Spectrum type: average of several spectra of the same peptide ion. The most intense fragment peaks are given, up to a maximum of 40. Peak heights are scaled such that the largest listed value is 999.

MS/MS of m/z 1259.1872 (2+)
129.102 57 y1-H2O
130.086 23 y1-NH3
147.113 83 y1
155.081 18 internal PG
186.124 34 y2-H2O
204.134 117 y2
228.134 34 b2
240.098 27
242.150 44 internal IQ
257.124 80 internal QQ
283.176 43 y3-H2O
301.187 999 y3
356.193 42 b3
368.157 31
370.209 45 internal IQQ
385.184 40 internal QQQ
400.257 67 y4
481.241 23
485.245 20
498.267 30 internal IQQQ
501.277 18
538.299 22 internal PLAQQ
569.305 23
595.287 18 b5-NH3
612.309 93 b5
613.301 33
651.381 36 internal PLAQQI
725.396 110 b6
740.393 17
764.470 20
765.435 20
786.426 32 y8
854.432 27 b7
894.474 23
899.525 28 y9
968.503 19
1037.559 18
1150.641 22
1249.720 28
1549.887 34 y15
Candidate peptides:
1. (+43.01)-AIQQQIENPLAQQILSGELVPGK: 99%
Share of listed intensity explained: 86%; Bond coverage: 12 of 22; Protein match: Chaperone protein ClpB (clpB, P63284); Position in protein: 820-842; Taxon: Escherichia coli; Residues whose order the peaks leave open: A1-I2, P9-I14, S16-L19

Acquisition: Sampled organism(s): Escherichia coli. The peptide ions were fragmented by HCD.